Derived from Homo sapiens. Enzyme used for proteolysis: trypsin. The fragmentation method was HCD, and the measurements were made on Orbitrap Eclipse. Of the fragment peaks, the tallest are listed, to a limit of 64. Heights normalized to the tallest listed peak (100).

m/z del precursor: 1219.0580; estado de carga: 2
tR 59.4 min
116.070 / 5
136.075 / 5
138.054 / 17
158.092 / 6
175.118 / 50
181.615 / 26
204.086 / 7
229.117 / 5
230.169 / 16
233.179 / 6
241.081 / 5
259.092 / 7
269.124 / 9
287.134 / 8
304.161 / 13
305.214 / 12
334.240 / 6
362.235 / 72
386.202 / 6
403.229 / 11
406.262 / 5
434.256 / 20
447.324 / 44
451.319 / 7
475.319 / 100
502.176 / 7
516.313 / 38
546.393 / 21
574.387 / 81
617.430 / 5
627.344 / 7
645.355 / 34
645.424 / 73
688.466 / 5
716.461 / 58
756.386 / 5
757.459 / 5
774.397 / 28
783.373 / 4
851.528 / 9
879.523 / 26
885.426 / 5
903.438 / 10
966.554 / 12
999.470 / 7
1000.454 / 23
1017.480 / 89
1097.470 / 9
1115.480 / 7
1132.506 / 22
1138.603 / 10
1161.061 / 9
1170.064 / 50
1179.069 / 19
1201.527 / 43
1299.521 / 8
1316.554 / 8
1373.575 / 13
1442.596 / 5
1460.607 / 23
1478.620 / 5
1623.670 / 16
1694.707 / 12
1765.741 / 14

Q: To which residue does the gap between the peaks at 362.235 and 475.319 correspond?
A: The match is leucine or isoleucine (L/I): gap 113.084, residue mass 113.084.

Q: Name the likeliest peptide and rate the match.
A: (+304.21)-GLVAAYSGDS(+79.97)DNEEELVER
How sure: high, 99%

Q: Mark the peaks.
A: y(1) = 175.118, y(2) = 304.161, y(3) = 403.229, y(4) = 516.313, y(5) = 645.355, y(6) = 774.397, y(7) = 903.438, y(8) = 1017.480, y(9) = 1132.506, b(1) = 362.235, b(2) = 475.319, b(3) = 574.387, b(4) = 645.424, b(5) = 716.461, b(6) = 879.523, b(7) = 966.554, b(9) = 1138.603, y(1)-NH3 = 158.092, y(2)-NH3 = 287.134, y(3)-NH3 = 386.202, y(5)-H2O = 627.344, y(6)-H2O = 756.386, y(7)-H2O = 885.426, y(8)-H2O = 999.470, y(8)-NH3 = 1000.454, y(9)-NH3 = 1115.480, y(10)-H3PO4 = 1201.527, y(11)-H3PO4 = 1316.554, y(12)-H3PO4 = 1373.575, y(13)-H3PO4 = 1460.607, y(14)-H3PO4 = 1623.670, y(15)-H3PO4 = 1694.707, y(16)-H3PO4 = 1765.741, a(1) = 334.240, a(2) = 447.324, a(3) = 546.393, a(4) = 617.430, a(5) = 688.466, a(6) = 851.528, p-H3PO4 2+ = 1170.064, internal VE = 229.117, internal EE-H2O = 241.081, internal EE = 259.092, internal NEEE = 502.176, imm(Y) = 136.075, intact tag = 305.214

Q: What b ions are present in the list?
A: b1, b2, b3, b4, b5, b6, b7 and b9.